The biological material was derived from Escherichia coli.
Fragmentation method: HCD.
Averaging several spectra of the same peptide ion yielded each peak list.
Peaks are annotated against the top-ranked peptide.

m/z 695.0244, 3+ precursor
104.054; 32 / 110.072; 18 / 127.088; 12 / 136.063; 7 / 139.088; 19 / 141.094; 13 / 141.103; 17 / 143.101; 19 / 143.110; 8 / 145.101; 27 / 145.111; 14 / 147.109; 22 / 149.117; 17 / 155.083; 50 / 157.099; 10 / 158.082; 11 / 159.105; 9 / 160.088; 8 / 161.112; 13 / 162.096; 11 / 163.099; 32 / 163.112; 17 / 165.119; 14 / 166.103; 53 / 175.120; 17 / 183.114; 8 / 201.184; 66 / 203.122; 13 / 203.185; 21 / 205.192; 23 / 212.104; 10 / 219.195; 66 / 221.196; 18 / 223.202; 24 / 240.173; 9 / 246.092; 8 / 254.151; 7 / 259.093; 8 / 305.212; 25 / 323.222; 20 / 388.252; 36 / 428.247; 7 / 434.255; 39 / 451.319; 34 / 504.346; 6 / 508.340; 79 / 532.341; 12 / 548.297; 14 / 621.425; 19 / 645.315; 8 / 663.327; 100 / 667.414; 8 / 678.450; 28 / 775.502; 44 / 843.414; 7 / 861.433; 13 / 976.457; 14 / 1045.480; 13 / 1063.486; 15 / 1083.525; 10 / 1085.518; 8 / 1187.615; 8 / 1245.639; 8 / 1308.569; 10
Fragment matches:
- 104.054: imm(M)
- 305.212: intact tag
- 388.252: y5++
- 434.255: b1+
- 451.319: y1+
- 508.340: y2+
- 548.297: b2+
- 621.425: y3+
- 645.315: b3-H2O+
- 663.327: b3+
- 678.450: y4+
- 775.502: y5+
- 843.414: b5-H2O+
- 861.433: b5+
- 976.457: b6+
- 1045.480: b7-H2O+
- 1063.486: b7+
- 1308.569: b9+
Candidate sequences:
  [iTRAQ8plex]-ENDPTN[Deamidated]SMNPGIGK[iTRAQ8plex] - 98%
Chemical formula: C73[13C]14H143N23[15N]2O31S; Intensity explained: 40%; Bonds covered: 11 of 13; From protein: Quinone-dependent D-lactate dehydrogenase (dld, P06149); Position in protein: 547-560; Species: Escherichia coli; Order taken from the database: P4-T5, M8-N9